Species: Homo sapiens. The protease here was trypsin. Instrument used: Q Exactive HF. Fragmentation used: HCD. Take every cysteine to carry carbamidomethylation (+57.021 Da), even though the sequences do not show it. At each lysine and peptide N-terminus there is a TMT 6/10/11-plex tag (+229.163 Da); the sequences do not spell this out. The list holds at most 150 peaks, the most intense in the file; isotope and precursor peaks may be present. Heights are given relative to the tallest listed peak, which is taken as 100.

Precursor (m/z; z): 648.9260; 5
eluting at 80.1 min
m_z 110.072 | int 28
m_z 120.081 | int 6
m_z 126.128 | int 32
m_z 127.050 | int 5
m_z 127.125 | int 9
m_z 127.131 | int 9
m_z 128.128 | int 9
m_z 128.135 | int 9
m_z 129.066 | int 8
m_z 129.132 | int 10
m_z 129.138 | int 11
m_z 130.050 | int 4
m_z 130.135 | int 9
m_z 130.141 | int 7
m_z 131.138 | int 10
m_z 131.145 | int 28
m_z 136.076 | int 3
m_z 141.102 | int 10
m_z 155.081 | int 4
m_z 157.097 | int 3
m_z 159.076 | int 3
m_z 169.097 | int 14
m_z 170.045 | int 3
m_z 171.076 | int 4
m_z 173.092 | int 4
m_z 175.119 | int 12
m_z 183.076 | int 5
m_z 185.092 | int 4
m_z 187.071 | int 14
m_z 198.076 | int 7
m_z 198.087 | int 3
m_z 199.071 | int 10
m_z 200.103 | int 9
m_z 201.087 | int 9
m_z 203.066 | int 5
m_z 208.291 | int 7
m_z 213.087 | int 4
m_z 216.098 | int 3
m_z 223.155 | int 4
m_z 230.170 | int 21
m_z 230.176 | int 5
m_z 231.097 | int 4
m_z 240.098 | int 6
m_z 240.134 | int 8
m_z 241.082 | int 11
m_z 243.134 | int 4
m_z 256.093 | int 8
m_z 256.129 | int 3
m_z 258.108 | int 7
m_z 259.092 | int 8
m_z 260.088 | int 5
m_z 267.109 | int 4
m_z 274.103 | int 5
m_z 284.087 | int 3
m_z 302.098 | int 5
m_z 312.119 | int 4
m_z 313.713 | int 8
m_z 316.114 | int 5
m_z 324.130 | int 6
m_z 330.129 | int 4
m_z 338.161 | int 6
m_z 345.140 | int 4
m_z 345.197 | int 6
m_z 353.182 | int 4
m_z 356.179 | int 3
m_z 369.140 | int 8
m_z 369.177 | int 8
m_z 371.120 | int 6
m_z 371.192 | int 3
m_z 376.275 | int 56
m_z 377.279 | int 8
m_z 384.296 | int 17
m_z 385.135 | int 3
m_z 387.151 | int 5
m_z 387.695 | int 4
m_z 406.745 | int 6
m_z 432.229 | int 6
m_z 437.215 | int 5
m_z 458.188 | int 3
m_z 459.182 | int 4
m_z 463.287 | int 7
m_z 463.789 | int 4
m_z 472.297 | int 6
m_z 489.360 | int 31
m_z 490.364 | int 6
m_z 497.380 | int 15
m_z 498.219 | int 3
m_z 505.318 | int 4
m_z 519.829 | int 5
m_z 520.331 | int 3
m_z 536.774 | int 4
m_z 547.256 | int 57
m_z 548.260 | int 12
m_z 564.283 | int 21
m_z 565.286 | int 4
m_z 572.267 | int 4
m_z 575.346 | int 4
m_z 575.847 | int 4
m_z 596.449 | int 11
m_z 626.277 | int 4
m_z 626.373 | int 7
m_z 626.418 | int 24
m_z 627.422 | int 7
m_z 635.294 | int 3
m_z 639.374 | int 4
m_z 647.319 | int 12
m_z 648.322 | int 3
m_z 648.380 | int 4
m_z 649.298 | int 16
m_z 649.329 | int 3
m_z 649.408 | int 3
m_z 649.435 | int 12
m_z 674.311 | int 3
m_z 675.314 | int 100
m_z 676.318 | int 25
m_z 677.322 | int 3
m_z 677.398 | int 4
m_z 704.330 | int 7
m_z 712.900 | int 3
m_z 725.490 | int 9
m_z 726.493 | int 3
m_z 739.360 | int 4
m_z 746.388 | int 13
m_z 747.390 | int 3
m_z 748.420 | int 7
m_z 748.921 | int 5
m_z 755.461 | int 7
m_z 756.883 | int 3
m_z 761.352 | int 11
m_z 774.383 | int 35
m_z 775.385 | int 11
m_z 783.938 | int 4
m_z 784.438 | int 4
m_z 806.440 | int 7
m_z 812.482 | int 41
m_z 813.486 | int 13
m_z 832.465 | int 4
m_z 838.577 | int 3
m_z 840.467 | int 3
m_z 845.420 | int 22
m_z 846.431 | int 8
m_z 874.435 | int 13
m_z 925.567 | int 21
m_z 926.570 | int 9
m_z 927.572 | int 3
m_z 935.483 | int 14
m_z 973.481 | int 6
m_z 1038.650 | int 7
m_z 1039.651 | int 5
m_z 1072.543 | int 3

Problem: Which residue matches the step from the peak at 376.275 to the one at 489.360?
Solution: Observed difference: 113.085. Matching residue: leucine or isoleucine (L/I). Residue mass: 113.084.

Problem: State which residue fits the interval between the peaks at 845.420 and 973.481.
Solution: A gap of 128.061 fits glutamine (Q), residue mass 128.059.

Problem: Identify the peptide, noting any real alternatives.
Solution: DSDQVAQSDGEESPAAEEQLLGEHIK
Reliability: almost certain

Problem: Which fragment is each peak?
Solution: 110.072 Imm-H | 126.128 tag reporter | 127.125 tag reporter | 127.131 tag reporter | 128.128 tag reporter | 128.135 tag reporter | 129.132 tag reporter | 129.138 tag reporter | 130.135 tag reporter | 130.141 tag reporter | 131.138 tag reporter | 131.145 tag reporter | 141.102 int(PA-CO) | 157.097 int(SP-CO) | 159.076 int(GE-CO) | 169.097 int(PA) | 173.092 int(AE-CO) | 183.076 int(AE-H2O) | 185.092 int(SP) | 187.071 int(GE) | 198.087 int(QS-H2O) | 200.103 int(AQ) | 201.087 int(AE) | 203.066 int(SD) | 216.098 int(QS) | 230.170 cleaved tag | 231.097 int(EE-CO) | 240.098 int(EQ-H2O) | 240.134 int(PAA) | 241.082 int(EE-H2O) | 256.129 int(SPA) | 258.108 int(EQ) | 259.092 int(EE) | 260.088 int(SDG) | 267.109 int(EH) | 284.087 int(DGE-H2O) | 302.098 int(DGE) | 312.119 int(AEE-H2O) | 313.713 y3(2+) | 316.114 int(GEE) | 324.130 int(GEH) | 330.129 int(AEE) | 345.197 b1 | 353.182 int(EQL-H2O) | 369.140 int(EEQ-H2O) | 369.177 int(PAAE) | 371.192 int(EQL) | 376.275 y1 | 377.279 y1 13C | 387.151 int(EEQ) | 406.745 y5(2+) | 432.229 b2 | 437.215 int(LGEH) | 458.188 int(AEEQ) | 463.287 y6(2+) | 463.789 y6(2+) 13C | 489.360 y2 | 490.364 y2 13C | 498.219 int(PAAEE) | 519.829 y7(2+) | 520.331 y7(2+) 13C | 547.256 b3 | 548.260 b3 13C | 575.346 y8-NH3(2+) | 575.847 y8-NH3(2+) 13C | 626.277 int(PAAEEQ) | 626.418 y3 | 627.422 y3 13C | 639.374 y9-H2O(2+) | 647.319 a4 | 648.322 a4 13C | 675.314 b4 | 676.318 b4 13C | 677.322 b4 13C2 | 712.900 y10(2+) | 746.388 a5 | 747.390 a5 13C | 748.420 y11(2+) | 748.921 y11(2+) 13C | 755.461 y4 | 774.383 b5 | 775.385 b5 13C | 783.938 y12(2+) | 784.438 y12(2+) 13C | 812.482 y5 | 813.486 y5 13C | 832.465 y13(2+) | 845.420 b6 | 925.567 y6 | 926.570 y6 13C | 927.572 y6 13C2 | 973.481 b7 | 1038.650 y7 | 1039.651 y7 13C
Probably co-isolated: EETDGLHEELEFIR, 3+, precursor 649.33. Ions: 175.119 y1 | 677.398 y5 | 704.330 b4 | 761.352 b5 | 806.440 y6 | 874.435 b6 | 935.483 y7 | 1072.543 y8